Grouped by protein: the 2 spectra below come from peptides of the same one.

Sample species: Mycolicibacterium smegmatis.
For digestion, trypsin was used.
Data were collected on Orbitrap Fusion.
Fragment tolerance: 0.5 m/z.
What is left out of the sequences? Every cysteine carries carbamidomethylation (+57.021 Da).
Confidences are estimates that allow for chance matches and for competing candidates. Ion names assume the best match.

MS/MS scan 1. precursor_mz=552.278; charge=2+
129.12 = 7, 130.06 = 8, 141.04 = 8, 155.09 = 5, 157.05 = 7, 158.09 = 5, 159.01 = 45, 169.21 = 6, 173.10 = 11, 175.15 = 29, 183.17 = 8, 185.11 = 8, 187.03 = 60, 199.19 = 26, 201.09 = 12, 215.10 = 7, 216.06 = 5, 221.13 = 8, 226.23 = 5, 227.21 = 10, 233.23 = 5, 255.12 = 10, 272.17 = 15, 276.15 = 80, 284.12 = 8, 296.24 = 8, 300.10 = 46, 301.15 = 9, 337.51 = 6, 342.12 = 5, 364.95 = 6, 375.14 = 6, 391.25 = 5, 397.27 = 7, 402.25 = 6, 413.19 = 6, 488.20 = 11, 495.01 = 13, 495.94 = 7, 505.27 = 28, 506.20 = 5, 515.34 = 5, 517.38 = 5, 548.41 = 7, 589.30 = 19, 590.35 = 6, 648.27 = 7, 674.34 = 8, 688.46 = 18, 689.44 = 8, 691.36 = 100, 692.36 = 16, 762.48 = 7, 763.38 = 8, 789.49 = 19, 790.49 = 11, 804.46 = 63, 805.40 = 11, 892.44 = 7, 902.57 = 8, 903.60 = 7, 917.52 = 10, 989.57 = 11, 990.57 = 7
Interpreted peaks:
157.05 → y1-18
169.21 → b2-18
175.15 → y1
187.03 → b2
272.17 → a3
276.15 → y2
300.10 → b3
391.25 → y3
413.19 → b4
488.20 → y4-17
495.01 → y8^2
505.27 → y4
506.20 → y4 iso1
674.34 → y5-17
691.36 → y5
692.36 → y5 iso1
804.46 → y6
805.40 → y6 iso1
917.52 → y7
Match: DALLWNDTR - confident

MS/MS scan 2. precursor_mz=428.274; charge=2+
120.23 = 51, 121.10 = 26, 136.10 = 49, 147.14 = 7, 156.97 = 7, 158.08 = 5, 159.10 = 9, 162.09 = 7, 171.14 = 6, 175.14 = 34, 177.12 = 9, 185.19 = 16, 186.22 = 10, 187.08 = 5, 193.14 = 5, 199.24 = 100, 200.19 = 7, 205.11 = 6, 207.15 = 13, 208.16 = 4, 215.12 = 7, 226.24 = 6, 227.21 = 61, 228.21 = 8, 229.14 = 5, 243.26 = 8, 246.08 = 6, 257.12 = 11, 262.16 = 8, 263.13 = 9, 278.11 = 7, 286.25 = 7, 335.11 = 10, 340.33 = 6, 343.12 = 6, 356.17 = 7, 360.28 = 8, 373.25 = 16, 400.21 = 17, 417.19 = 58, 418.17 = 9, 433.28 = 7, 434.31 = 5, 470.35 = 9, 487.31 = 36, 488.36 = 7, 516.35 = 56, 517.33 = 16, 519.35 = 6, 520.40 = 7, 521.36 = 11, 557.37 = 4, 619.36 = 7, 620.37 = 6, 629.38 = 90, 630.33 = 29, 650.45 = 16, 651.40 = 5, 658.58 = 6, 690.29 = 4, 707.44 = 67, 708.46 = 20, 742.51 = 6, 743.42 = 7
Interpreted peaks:
175.14 → y1
199.24 → a2
227.21 → b2
246.08 → y2
286.25 → y3-17
340.33 → b3
360.28 → y4
400.21 → y5-17
417.19 → y5
418.17 → y5 iso1
516.35 → y6
517.33 → y6 iso1
629.38 → y7
630.33 → y7 iso1
742.51 → y8
Match: IILVGGGAR - confident

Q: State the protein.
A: Xylulose kinase (xylB, I7G1I7).

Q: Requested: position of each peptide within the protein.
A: DALLWNDTR (86-94), IILVGGGAR (381-389).

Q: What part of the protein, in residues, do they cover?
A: A total of 18 of 465 residues (4%).